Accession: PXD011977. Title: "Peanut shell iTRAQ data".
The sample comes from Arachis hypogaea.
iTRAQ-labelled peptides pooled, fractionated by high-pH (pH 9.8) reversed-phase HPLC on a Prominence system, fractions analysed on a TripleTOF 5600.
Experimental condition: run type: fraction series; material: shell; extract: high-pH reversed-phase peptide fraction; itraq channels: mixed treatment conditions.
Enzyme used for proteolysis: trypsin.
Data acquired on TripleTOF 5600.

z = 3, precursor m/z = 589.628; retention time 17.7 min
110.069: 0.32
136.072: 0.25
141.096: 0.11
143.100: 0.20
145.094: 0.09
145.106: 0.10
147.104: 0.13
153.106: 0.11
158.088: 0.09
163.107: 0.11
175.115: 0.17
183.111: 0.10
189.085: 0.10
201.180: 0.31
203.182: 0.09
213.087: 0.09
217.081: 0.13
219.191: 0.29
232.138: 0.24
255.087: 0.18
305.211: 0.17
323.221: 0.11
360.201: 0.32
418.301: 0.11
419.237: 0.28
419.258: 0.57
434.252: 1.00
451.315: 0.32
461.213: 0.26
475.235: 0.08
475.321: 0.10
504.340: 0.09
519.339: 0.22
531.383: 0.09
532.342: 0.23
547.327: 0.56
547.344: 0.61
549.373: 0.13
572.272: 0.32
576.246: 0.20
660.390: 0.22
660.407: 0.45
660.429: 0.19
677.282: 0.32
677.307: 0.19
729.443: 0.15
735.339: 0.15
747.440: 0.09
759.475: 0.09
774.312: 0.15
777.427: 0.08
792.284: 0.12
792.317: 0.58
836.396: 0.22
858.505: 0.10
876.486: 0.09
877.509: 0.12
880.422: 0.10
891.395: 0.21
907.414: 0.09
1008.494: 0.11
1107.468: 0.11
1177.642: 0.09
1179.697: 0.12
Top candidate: (itraq8)-EIISEVDTDNDGR
Estimated confidence: 99%
Modified residues: an iTRAQ 8-plex tag on the N-terminus
Formula: C65[13C]7H119N20[15N]O30
Calculated mass: 1765.8637 Da
Explained intensity: 35%
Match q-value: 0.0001
Precursor neutral mass: 1765.862 Da
Assigned peaks:
- y1, 175.115
- y2, 232.138
- y4, 461.213
- y5, 576.246
- y6, 677.282
- y7, 792.317
- y8, 891.395
- y10, 1107.468
- b1, 434.252
- b2, 547.344
- b3, 660.429
- b5, 876.486
- y7-H2O, 774.312
- b4-H2O, 729.443
- b5-H2O, 858.505
- a2, 519.339